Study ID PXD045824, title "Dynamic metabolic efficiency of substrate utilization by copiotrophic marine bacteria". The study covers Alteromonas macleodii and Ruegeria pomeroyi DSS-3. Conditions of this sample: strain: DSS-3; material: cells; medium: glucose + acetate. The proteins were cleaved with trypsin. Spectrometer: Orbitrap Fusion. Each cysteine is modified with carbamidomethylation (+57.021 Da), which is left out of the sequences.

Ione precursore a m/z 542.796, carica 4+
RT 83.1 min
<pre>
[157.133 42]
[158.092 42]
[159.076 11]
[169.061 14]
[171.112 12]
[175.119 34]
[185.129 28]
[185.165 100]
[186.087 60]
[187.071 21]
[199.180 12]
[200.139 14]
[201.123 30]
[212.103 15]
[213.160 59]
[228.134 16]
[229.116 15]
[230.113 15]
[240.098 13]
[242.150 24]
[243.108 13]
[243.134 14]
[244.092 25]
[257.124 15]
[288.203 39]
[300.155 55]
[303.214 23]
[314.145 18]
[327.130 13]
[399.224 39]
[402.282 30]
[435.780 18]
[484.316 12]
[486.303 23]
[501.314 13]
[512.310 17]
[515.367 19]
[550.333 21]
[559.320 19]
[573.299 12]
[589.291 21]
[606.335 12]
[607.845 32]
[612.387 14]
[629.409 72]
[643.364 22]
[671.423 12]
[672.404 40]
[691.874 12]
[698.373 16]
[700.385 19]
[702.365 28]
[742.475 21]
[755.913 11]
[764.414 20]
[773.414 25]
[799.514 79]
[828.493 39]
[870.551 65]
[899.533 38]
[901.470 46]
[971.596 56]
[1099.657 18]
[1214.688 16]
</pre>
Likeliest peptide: VLADLEGANADQTAGINIVRK (very high)
Chemical formula: C92H158N28O32; Matched intensity: 66%; Cleavages seen: 16 of 20; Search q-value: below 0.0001; Taxon: Ruegeria pomeroyi
Peaks accounted for:
m/z 303.214: y_2
m/z 402.282: y_3
m/z 515.367: y_4
m/z 629.409: y_5
m/z 799.514: y_7
m/z 870.551: y_8
m/z 435.780: y_8²⁺
m/z 971.596: y_9
m/z 486.303: y_9²⁺
m/z 1099.657: y_10
m/z 550.333: y_10²⁺
m/z 1214.688: y_11
m/z 607.845: y_11²⁺
m/z 643.364: y_12²⁺
m/z 700.385: y_13²⁺
m/z 764.414: y_15²⁺
m/z 213.160: b_2
m/z 399.224: b_4
m/z 512.310: b_5
m/z 698.373: b_7
m/z 612.387: y_5-NH3
m/z 691.874: y_13-NH3²⁺
m/z 185.165: a_2
m/z 484.316: a_5
m/z 157.133: int LA-CO
m/z 159.076: int AD-CO
m/z 171.112: int GI
m/z 185.129: int LA
m/z 187.071: int AD
m/z 200.139: int IN-CO
m/z 201.123: int DL-CO
m/z 212.103: int QT-H2O
m/z 228.134: int IN
m/z 229.116: int DL
m/z 230.113: int QT
m/z 242.150: int AGI
m/z 243.108: int GAN
m/z 243.134: int LE
m/z 244.092: int DQ
m/z 300.155: int LAD
Probable co-eluting peptide: NAAGVIAAIER [z=2] - y_1 175.119, b_2 186.087, b_3 257.124, b_4 314.145, y_5 559.320, y_6 672.404, y_8 828.493, y_9 899.533